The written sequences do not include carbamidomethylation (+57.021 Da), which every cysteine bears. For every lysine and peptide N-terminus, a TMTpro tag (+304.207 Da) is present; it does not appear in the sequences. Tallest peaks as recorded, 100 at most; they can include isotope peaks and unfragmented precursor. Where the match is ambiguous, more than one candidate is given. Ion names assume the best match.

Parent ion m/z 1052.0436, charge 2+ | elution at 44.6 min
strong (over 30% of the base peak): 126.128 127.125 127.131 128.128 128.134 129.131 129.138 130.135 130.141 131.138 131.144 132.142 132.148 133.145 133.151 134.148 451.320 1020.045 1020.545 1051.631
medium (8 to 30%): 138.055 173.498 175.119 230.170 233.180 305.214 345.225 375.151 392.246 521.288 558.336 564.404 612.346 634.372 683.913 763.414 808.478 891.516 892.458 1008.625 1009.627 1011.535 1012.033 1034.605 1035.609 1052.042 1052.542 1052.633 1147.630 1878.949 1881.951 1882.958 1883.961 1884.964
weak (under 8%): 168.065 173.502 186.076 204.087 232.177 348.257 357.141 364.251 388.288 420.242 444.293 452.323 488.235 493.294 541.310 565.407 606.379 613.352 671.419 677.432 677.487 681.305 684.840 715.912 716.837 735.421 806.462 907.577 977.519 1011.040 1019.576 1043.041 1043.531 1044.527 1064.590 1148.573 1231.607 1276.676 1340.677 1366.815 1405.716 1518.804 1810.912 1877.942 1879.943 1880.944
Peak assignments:
| m/z | ion |
|---|---|
| 175.119 | y1 |
| 345.225 | y3 |
| 444.293 | y4 |
| 558.336 | y5 |
| 671.419 | y6 |
| 808.478 | y7 |
| 1340.677 | y11 |
| 392.246 | b1 |
| 521.288 | b2 |
| 634.372 | b3 |
| 763.414 | b4 |
| 892.458 | b5 |
| 1148.573 | b7 |
| 716.837 | b9++ |
| 541.310 | y5-NH3 |
| 891.516 | y8-CH4SO |
| 1019.576 | y9-CH4SO |
| 1147.630 | y10-CH4SO |
| 1276.676 | y11-CH4SO |
| 1405.716 | y12-CH4SO |
| 1518.804 | y13-CH4SO |
| 1231.607 | b8-CH4SO |
| 364.251 | a1 |
| 493.294 | a2 |
| 606.379 | a3 |
| 735.421 | a4 |
| 1020.045 | precursor-CH4SO++ |
| 1043.041 | precursor-H2O++ |
| 1043.531 | precursor-NH3++ |
| 1052.042 | precursor++ |
| 305.214 | intact tag |
| 126.128 | tag reporter |
| 127.125 | tag reporter |
| 127.131 | tag reporter |
| 128.128 | tag reporter |
| 128.134 | tag reporter |
| 129.131 | tag reporter |
| 129.138 | tag reporter |
| 130.135 | tag reporter |
| 130.141 | tag reporter |
| 131.138 | tag reporter |
| 131.144 | tag reporter |
| 132.142 | tag reporter |
| 132.148 | tag reporter |
| 133.145 | tag reporter |
| 133.151 | tag reporter |
| 134.148 | tag reporter |
| 1020.545 | precursor-CH4SO++ M+1 |
| 1052.542 | precursor++ M+1 |
Putative IDs:
#1 SELEEQQM(+15.99)HLNVGLR (confidence 99%)
Modifications: oxidation on M8 | Chemical formula: C82[13C]7H148N24[15N]2O30S | Calculated mass: 2102.0751 Da | Explained intensity: 69% | Cleavages seen: 12 of 14 | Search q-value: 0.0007 | Measured neutral mass: 2102.073 Da | Order taken from the database: G13-L14

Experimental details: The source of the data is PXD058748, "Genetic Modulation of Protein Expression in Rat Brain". The analysed material came from Rattus norvegicus. Recorded for this sample: material: whole brain. Protein digestion was performed with trypsin. MS instrument: Orbitrap Fusion | fragmentation: HCD.